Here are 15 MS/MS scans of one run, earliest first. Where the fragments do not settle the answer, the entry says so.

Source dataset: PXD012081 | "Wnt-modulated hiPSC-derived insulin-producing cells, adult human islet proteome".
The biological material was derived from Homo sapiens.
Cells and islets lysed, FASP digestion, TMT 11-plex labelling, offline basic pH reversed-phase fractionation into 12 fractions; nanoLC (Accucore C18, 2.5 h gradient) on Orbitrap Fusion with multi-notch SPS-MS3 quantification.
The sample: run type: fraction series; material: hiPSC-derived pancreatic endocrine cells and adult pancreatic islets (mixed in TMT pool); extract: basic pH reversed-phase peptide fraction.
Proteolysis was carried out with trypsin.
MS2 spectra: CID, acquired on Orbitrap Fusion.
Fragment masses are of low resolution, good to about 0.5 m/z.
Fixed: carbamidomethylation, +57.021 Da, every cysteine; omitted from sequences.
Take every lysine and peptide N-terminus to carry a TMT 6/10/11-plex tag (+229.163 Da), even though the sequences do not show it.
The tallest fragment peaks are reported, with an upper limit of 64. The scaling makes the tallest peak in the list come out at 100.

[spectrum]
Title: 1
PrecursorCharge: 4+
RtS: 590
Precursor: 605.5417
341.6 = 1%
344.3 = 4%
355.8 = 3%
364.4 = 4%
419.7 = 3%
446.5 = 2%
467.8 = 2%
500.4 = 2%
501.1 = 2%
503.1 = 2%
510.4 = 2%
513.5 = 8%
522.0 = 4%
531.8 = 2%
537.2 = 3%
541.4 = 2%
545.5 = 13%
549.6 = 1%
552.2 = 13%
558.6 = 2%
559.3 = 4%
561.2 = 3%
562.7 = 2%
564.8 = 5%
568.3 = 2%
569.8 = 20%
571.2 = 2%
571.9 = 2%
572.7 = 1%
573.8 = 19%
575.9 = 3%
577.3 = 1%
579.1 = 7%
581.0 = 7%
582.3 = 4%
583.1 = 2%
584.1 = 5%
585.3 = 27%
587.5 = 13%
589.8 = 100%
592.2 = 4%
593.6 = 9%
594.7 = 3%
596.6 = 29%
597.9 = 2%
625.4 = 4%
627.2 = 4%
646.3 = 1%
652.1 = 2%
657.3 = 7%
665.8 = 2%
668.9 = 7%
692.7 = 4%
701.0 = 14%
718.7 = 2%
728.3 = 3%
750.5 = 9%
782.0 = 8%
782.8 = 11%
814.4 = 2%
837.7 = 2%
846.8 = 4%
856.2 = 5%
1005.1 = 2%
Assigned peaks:
* 545.5 = y(9)^2
* 552.2 = b(3)-H2O
* 627.2 = b(4)
* 665.8 = b(10)^2
* 701.0 = y(12)^2
* 728.3 = b(5)
* 782.8 = y(13)^2
* 856.2 = b(6)
Likeliest peptide: NPEGTQYSSHPQM(+15.99)AAM(+15.99)RPR
Confidence: very high, 99%
Molecular formula: C97[13C]4H160N31[15N]O33S2 | Bonds covered: 5 of 18 | Protein: Thymocyte selection-associated high mobility group box protein TOX (TOX, O94900) | Observed mass: 2418.138 Da

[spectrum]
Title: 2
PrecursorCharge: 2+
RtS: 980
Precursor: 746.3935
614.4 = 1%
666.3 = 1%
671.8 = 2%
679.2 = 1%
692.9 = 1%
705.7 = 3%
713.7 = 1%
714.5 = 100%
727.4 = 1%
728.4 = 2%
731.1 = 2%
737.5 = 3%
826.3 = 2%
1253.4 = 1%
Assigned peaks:
* 737.5 = prec-H2O^2
* 826.3 = b(5)
Likeliest peptide: QQQLVSGM(+15.99)AER
Confidence: high, 90%
Molecular formula: C58[13C]4H107N18[15N]O21S | Bonds covered: 1 of 10 | Protein: Formin-binding protein 4 (FNBP4, Q8N3X1) | Observed mass: 1490.772 Da

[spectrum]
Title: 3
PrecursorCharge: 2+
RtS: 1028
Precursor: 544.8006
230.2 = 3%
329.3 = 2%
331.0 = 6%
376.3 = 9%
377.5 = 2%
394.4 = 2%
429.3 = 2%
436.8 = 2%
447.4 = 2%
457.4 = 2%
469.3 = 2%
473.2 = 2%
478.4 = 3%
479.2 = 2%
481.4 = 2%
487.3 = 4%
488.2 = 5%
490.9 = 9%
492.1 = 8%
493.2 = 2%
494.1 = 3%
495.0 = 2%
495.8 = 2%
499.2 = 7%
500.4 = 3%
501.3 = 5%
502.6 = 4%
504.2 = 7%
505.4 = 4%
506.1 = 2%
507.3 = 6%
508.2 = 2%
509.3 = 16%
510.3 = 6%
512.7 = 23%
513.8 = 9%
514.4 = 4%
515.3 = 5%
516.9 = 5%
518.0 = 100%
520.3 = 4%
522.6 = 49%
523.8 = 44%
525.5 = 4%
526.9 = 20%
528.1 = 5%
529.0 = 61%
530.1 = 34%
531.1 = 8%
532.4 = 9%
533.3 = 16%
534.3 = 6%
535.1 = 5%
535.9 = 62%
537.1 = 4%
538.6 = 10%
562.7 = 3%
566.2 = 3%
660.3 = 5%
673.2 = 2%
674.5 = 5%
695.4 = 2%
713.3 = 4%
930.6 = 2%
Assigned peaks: no ion series assigned
Likeliest peptide: no confident match
Observed mass: 1087.587 Da

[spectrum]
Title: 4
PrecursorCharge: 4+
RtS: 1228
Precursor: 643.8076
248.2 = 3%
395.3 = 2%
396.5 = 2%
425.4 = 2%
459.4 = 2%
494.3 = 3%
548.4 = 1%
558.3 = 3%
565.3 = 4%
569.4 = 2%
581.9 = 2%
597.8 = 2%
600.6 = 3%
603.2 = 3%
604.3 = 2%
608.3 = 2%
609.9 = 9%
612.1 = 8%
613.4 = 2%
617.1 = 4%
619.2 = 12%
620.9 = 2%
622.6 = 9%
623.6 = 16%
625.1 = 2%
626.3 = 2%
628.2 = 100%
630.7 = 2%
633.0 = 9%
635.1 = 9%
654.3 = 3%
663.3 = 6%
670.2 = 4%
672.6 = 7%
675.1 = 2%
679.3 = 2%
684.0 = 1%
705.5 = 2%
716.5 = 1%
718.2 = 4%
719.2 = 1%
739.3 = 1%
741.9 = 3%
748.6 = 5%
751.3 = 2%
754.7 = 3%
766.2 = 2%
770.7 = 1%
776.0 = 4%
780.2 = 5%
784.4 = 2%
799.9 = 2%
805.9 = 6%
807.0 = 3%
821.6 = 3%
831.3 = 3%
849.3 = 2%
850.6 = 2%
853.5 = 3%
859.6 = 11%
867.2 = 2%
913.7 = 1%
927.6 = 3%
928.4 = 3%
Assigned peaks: no ion series assigned
Likeliest peptide: no reliable match
Observed mass: 2571.201 Da

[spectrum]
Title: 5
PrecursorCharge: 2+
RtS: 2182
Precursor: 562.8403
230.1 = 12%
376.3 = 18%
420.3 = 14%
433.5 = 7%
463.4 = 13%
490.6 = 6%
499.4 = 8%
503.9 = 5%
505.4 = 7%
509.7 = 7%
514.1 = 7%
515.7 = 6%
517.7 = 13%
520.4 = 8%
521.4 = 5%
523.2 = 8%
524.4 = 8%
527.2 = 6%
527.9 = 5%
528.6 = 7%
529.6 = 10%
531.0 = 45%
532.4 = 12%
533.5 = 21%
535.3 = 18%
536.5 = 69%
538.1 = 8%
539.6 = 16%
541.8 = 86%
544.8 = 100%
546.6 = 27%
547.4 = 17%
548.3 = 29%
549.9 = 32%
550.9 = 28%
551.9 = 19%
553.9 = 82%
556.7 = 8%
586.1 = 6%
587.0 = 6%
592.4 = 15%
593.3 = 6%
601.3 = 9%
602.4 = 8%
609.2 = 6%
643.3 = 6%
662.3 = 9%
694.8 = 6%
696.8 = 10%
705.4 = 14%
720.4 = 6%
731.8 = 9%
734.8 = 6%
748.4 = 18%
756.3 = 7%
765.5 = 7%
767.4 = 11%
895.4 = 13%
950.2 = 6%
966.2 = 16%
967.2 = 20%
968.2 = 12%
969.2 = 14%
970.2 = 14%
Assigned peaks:
* 553.9 = prec-H2O^2
* 767.4 = y(6)
Likeliest peptide: QRPPLER
Confidence: very low, 35%
Competing matches: AGERPPLR [very low, 25%]
Another sequence also explains some of the peaks.
Observed mass: 1123.666 Da

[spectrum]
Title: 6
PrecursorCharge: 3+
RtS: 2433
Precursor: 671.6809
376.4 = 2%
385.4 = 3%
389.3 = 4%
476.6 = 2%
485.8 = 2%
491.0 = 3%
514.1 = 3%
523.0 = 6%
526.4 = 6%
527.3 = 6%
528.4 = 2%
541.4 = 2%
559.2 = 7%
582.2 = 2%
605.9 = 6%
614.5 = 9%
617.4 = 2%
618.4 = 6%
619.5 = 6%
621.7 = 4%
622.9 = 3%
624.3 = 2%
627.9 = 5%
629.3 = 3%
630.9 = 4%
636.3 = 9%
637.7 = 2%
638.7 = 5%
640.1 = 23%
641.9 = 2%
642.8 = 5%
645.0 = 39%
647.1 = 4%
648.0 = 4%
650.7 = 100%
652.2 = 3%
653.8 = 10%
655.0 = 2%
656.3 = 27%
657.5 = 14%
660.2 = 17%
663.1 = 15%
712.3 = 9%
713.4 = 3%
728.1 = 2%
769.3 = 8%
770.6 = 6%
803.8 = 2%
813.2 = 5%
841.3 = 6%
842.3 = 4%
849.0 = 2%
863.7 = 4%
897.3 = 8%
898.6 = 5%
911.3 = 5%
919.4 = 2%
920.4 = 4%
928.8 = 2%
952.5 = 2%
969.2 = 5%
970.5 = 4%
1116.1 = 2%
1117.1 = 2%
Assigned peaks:
* 389.3 = y(3)
* 527.3 = b(3)
* 528.4 = b(3) isotope
* 614.5 = y(10)-NH3^2
* 656.3 = b(4)
* 712.3 = y(6)
* 713.4 = y(6) isotope
* 769.3 = b(5)
* 841.3 = y(7)
* 842.3 = y(7) isotope
* 849.0 = y(14)^2
* 897.3 = b(6)
Likeliest peptide: SPLELQM(+15.99)QEGEHTIR
Confidence: very high, 99%
Molecular formula: C82[13C]4H142N23[15N]O29S | Bonds covered: 8 of 14 | Protein: GRB2-associated and regulator of MAPK protein 1 (GAREM1, Q9H706) | Observed mass: 2012.021 Da

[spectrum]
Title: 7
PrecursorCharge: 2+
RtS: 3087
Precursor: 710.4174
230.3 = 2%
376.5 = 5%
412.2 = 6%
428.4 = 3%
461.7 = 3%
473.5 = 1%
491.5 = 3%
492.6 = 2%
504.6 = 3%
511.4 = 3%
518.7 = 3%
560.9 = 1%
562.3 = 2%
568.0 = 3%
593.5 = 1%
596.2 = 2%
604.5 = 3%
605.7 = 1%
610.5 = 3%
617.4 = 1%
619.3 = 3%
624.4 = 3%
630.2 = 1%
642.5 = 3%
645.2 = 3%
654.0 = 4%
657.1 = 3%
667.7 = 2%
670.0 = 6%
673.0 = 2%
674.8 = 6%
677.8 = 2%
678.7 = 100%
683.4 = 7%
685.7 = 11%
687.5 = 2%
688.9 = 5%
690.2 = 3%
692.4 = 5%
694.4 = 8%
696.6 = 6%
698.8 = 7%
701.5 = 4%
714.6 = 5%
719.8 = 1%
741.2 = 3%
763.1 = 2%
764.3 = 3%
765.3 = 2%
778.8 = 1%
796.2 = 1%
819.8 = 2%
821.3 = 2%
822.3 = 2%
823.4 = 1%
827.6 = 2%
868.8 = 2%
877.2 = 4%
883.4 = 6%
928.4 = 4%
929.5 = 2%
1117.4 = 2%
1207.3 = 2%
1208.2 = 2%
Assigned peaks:
* 376.5 = y(1)
* 504.6 = y(2)
* 696.6 = y(4)-H2O
* 701.5 = prec-H2O^2
* 714.6 = y(4)
Likeliest peptide: M(+15.99)DTLPIQK
Confidence: high, 90%
Molecular formula: C57[13C]8H112N12[15N]2O18S | Bonds covered: 3 of 7 | Protein: Metalloendopeptidase OMA1, mitochondrial (OMA1, Q96E52) | Observed mass: 1418.820 Da

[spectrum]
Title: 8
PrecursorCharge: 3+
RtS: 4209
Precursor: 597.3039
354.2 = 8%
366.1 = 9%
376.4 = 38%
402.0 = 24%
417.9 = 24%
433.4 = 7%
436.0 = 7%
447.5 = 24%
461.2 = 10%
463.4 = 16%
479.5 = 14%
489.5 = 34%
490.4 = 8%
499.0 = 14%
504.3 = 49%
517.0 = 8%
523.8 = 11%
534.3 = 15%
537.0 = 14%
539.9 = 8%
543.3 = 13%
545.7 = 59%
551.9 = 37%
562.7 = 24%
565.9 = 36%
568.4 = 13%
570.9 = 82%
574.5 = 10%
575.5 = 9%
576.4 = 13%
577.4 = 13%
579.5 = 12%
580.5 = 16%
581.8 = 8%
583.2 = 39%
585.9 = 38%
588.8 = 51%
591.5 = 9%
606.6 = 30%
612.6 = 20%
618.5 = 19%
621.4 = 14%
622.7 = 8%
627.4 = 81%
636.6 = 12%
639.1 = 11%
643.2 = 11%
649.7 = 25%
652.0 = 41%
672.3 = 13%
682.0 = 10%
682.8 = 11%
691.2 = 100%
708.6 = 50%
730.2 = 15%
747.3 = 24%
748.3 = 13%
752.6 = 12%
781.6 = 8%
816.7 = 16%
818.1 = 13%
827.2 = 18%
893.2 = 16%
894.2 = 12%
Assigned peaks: no ion series assigned
Likeliest peptide: none found
Observed mass: 1788.890 Da

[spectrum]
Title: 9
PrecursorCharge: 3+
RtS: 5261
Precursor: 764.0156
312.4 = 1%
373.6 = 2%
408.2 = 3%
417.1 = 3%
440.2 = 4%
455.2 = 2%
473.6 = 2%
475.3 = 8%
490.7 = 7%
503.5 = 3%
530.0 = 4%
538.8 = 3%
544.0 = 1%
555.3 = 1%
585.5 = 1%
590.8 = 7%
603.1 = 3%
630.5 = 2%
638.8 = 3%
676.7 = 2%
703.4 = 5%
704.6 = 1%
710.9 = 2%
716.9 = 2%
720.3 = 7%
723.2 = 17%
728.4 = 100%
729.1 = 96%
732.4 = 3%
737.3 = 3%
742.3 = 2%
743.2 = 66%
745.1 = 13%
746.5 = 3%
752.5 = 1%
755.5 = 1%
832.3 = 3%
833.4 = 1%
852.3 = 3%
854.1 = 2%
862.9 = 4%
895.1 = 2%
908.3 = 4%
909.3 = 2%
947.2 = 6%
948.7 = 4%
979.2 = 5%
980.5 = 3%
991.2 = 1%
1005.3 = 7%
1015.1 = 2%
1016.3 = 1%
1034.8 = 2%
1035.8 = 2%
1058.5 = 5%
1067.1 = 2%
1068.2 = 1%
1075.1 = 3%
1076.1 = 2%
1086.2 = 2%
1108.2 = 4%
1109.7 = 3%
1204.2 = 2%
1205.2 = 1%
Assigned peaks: no ion series assigned
Likeliest peptide: unknown
Observed mass: 2289.025 Da

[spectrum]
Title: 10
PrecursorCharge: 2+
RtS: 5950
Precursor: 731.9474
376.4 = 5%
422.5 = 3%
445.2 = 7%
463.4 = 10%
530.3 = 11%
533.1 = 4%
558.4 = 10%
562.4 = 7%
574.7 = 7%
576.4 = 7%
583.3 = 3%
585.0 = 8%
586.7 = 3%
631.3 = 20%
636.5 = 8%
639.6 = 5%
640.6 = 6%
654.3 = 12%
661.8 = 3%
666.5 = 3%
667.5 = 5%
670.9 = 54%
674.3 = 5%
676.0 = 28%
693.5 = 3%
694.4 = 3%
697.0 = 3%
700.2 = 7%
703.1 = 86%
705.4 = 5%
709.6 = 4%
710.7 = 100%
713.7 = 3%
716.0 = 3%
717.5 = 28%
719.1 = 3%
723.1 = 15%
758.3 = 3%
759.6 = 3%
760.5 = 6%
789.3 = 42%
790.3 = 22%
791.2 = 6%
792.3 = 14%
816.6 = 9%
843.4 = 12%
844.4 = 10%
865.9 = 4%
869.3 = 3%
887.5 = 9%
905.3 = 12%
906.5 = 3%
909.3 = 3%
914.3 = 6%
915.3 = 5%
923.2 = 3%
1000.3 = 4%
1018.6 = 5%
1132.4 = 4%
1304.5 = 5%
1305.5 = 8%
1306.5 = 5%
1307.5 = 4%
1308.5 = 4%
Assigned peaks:
* 376.4 = y(1)
* 463.4 = y(2)
* 530.3 = a(3)
* 558.4 = b(3)
* 576.4 = y(3)
* 654.3 = b(4)-NH3
* 705.4 = y(4)
* 723.1 = prec-H2O^2
* 758.3 = b(5)
* 792.3 = y(5)
* 887.5 = b(6)
* 905.3 = y(6)
* 906.5 = y(6) isotope
* 1018.6 = y(7)
Likeliest peptide: TNIISELSK
Confidence: high, 90%
Molecular formula: C59[13C]8H117N13[15N]2O20 | Bonds covered: 7 of 8 | Protein: Centrosomal protein POC5 (POC5, Q8NA72) | Observed mass: 1461.880 Da

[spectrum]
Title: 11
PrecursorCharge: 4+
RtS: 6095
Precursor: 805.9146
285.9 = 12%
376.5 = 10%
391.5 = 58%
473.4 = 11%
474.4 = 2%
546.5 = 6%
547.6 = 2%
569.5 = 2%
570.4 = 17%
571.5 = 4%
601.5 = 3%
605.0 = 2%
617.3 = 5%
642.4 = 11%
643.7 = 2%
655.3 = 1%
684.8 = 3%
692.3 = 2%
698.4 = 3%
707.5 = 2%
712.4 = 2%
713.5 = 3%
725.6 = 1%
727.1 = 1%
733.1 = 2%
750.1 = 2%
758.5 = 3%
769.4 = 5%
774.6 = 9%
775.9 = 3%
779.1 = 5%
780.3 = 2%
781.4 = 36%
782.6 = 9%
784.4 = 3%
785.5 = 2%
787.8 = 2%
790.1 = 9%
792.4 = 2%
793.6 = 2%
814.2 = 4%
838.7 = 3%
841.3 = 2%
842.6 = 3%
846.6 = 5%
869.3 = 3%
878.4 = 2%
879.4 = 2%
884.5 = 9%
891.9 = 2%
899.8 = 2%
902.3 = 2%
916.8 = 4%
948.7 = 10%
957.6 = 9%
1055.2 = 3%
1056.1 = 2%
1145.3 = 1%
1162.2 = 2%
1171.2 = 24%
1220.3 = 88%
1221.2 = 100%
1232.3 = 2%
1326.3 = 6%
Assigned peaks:
* 285.9 = y(3)^2
* 376.5 = y(1)
* 391.5 = y(5)^2
* 473.4 = y(2)
* 474.4 = y(2) isotope
* 570.4 = y(3)
* 571.5 = y(3) isotope
* 642.4 = b(4)
* 781.4 = y(5)
* 782.6 = y(5) isotope
* 884.5 = b(6)-H2O
* 1171.2 = b(21)^2
* 1220.3 = b(22)^2
* 1326.3 = b(24)^2
Likeliest peptide: ADLIPYQDSPEGPDHSSASSGVPNPPK
Confidence: high, 90%
Molecular formula: C135[13C]8H220N34[15N]2O48 | Bonds covered: 6 of 26 | Protein: General transcription factor 3C polypeptide 2 (GTF3C2, Q8WUA4) | Observed mass: 3219.629 Da

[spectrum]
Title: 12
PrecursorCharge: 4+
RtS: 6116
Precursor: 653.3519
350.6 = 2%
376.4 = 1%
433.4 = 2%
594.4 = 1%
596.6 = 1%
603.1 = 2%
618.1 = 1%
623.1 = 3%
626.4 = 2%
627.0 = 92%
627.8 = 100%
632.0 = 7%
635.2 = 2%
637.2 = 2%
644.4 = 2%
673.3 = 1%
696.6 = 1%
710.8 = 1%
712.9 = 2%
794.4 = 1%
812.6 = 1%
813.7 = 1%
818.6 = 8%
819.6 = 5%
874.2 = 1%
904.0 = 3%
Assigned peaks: no ion series assigned
Likeliest peptide: unknown
Observed mass: 2609.378 Da

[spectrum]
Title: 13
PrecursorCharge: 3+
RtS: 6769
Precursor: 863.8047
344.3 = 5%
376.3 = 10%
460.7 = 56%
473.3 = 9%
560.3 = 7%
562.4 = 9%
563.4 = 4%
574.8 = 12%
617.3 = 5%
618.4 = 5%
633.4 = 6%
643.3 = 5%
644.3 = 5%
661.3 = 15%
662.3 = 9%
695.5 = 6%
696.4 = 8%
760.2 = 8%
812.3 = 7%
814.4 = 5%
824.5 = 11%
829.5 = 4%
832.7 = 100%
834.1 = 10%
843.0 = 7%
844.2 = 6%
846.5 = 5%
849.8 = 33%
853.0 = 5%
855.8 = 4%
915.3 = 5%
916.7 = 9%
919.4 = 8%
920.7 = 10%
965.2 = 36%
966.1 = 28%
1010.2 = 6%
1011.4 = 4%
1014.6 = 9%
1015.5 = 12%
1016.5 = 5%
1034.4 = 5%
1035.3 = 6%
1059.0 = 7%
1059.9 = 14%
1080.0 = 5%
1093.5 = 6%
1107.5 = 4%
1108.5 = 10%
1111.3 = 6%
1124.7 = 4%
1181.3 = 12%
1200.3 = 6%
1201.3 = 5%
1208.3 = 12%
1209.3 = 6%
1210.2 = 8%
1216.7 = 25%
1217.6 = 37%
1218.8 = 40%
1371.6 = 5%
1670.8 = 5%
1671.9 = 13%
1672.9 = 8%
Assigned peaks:
* 344.3 = b(1)
* 376.3 = y(1)
* 460.7 = y(3)^2
* 473.3 = b(2)
* 560.3 = b(3)
* 562.4 = y(2)
* 563.4 = y(2) isotope
* 574.8 = y(5)^2
* 633.4 = a(4)
* 643.3 = b(4)-H2O
* 661.3 = b(4)
* 695.5 = y(7)^2
* 760.2 = y(8)^2
* 824.5 = y(9)^2
* 916.7 = y(11)^2
* 965.2 = y(12)^2
* 1014.6 = b(14)^2
* 1015.5 = y(13)^2
* 1059.0 = y(14)^2
* 1107.5 = b(15)^2
* 1670.8 = b(13)
Likeliest peptide: NESTPPSEELELDKWK
Confidence: very high, 99%
Molecular formula: C107[13C]12H188N23[15N]3O37 | Bonds covered: 12 of 15 | Protein: tRNA methyltransferase 10 homolog C (TRMT10C, Q7L0Y3) | Observed mass: 2588.392 Da

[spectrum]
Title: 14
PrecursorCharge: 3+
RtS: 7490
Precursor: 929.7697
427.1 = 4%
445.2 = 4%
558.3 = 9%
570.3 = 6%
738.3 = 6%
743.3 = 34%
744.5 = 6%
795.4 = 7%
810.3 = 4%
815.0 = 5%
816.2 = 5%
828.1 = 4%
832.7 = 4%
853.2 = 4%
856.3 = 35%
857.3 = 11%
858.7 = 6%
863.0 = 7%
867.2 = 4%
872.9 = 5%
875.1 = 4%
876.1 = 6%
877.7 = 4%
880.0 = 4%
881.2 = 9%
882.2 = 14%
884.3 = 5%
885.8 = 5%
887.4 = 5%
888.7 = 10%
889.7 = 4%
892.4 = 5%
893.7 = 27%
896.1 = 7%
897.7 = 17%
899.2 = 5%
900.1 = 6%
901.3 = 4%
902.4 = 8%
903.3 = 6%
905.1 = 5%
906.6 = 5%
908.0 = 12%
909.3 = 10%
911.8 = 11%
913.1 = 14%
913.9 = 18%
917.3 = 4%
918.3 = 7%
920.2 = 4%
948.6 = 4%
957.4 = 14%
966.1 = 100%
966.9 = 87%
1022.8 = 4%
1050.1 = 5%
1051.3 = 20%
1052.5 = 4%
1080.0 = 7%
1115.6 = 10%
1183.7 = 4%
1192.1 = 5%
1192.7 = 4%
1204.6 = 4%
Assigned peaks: no ion series assigned
Likeliest peptide: none found
Observed mass: 2786.287 Da

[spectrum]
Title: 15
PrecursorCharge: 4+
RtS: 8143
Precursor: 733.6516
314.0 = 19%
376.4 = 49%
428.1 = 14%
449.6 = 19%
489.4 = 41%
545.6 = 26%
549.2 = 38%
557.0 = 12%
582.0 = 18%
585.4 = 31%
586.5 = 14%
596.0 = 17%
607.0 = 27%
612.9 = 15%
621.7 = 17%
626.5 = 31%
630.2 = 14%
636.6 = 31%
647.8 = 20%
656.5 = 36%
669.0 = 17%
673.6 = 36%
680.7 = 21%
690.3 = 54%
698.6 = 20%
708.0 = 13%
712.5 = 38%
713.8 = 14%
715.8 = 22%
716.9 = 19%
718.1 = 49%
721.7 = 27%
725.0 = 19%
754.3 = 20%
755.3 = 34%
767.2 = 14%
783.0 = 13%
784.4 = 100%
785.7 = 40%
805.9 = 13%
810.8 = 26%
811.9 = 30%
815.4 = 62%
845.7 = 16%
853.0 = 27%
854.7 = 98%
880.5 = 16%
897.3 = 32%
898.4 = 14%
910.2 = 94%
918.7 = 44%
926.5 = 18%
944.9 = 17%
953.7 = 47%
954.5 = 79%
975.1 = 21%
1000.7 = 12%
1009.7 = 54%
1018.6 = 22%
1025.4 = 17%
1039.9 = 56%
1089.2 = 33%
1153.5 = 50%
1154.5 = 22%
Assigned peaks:
* 314.0 = y(3)^2
* 376.4 = y(1)
* 489.4 = y(2)
* 557.0 = y(7)^2
* 585.4 = b(3)
* 586.5 = b(3) isotope
* 626.5 = y(3)
* 636.6 = y(14)^3
* 656.5 = b(4) or b(10)^2
* 754.3 = y(10)^2
* 784.4 = b(5)
* 815.4 = b(19)^3
* 854.7 = y(5) or y(12)^2
* 918.7 = y(13)^2
* 975.1 = b(15)^2
* 1039.9 = b(16)^2
* 1089.2 = b(17)^2
* 1153.5 = b(18)^2
Likeliest peptide: LLEAQLQAQSLEHEEEVEHLK
Confidence: very high, 99%
Molecular formula: C123[13C]8H213N31[15N]2O42 | Bonds covered: 12 of 20 | Protein: Unconventional myosin-Vb (MYO5B, Q9ULV0) | Observed mass: 2930.577 Da